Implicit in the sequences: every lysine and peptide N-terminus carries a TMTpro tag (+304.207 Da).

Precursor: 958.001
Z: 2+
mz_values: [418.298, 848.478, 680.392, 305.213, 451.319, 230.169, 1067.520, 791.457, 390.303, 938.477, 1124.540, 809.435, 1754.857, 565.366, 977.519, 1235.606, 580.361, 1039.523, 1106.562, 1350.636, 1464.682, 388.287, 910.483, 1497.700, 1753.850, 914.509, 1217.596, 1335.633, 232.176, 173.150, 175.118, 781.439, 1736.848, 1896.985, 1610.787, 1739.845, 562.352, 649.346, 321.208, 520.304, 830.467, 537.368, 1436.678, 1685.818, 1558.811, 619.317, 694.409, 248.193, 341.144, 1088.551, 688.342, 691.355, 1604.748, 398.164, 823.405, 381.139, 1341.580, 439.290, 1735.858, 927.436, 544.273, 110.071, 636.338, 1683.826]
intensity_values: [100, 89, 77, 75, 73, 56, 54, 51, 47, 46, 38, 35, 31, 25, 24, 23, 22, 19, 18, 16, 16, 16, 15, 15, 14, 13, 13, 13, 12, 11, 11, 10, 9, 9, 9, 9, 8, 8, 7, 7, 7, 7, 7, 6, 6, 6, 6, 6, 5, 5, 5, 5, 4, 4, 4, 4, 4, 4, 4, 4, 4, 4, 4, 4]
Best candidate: LFDEEEGPNEK
Certainty: very high
Mods: only the fixed ones | Molecular formula: C72[13C]14H133N15[15N]4O29 | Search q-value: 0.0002 | Protein match: 17S U2 SnRNP complex component HTATSF1 (Htatsf1, Q8BGC0) | Residues: 709-719 | Taxon: Mus musculus | Neutral mass: 1913.987 Da
Fragment ions: tag ion (305.21); int(PNE) (341.14); a1 (390.30); int(EGPN) (398.16); b1 (418.30); y1 (451.32); a2 (537.37); y2-H2O (562.35); b2 (565.37); y2 (580.36); b3 (680.39); y3 (694.41); a4 (781.44); y4 (791.46); b4 (809.44); y5-H2O (830.47); y5 (848.48); a5 (910.48); b5 (938.48); y6 (977.52); a6 (1039.52); b6 (1067.52); y7-H2O (1088.55); y7 (1106.56); b7 (1124.54); y8-H2O (1217.60); y8 (1235.61); b9 (1335.63); y9 (1350.64); a10 (1436.68); b10 (1464.68); y10 (1497.70)

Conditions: The analysed material came from Mus musculus. Experimental condition: strain: C57BL/6J; genotype: wild type; mixed in run: ages 6, 15, 24 and 30 months. The proteins were cleaved with trypsin. Instrument used: Orbitrap Fusion Lumos.